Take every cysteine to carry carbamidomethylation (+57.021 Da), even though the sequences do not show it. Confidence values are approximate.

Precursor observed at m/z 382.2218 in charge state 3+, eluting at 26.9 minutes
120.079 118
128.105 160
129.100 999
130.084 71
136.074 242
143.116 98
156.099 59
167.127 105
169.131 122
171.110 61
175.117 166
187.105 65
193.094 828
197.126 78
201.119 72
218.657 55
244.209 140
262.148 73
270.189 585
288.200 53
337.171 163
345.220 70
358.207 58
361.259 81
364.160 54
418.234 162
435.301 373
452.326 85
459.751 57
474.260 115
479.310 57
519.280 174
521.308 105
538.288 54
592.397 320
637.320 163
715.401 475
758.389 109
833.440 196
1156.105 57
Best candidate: LGMKPVTGVSR (confidence 0.99)
Elemental formula: C49H89N15O14S
Calculated monoisotopic mass: 1143.6434 Da
Bond coverage: 6 of 10
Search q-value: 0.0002
Measured neutral mass: 1143.644 Da
Residues whose order the peaks leave open: L1-G2, M3-K4, P5-V6, G8-V9
Labelled peaks: a2 (143.116); b2 (171.110); y1 (175.117); y2 (262.148); y7++ (358.207); y4 (418.234); y5 (519.280); y7 (715.401)

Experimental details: The biological source of the sample is Arabidopsis thaliana. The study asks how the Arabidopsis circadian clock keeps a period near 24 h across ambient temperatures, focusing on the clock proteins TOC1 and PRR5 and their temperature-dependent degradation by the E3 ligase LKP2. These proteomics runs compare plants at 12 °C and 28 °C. Protease: trypsin. Spectra from Orbitrap Exploris 480, fragmentation method HCD.